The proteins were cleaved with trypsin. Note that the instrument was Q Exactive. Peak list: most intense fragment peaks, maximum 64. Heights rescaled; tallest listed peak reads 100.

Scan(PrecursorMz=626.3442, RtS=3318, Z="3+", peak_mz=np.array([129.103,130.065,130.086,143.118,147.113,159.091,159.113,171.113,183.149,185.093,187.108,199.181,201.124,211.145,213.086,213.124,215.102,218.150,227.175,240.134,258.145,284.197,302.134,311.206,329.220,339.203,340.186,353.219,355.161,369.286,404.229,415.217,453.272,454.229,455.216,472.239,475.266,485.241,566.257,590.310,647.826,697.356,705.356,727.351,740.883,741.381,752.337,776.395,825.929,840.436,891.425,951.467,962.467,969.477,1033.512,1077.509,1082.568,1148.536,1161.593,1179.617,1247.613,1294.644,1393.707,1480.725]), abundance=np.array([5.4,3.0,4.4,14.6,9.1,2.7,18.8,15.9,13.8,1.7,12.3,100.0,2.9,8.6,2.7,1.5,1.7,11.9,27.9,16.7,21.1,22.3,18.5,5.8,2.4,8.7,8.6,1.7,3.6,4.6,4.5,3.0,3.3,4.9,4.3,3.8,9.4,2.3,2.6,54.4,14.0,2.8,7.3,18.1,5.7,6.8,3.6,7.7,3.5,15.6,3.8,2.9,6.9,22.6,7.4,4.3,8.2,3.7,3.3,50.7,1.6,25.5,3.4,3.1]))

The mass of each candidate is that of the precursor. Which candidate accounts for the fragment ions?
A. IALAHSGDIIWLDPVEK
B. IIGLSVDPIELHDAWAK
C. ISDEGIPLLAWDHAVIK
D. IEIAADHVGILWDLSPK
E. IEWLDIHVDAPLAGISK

B

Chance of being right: 99%
Marked peaks:
mz,ion
129.103,y1-H2O
130.086,y1-NH3
143.118,internal IG-CO
147.113,y1
159.091,imm. W
159.113,internal SV-CO
171.113,internal IG
183.149,internal PI-CO
185.093,internal DP-CO
187.108,internal SV
199.181,a2
201.124,y2-NH3
211.145,internal PI
213.086,internal DP
215.102,internal VD
218.150,y2
227.175,b2
240.134,internal GLS-H2O
258.145,internal GLS
284.197,b3
302.134,internal SVD
340.186,internal PIE
404.229,y3
415.217,internal LSVD
453.272,internal PIEL
455.216,internal DPIE
475.266,y4
485.241,y8^2+
590.310,y10^2+
647.826,y11^2+
697.356,y12^2+
705.356,internal PIELHD
727.351,y6
825.929,y15^2+
840.436,y7
951.467,y8-H2O
969.477,y8
1082.568,y9
1161.593,y10-H2O
1179.617,y10
1294.644,y11
1393.707,y12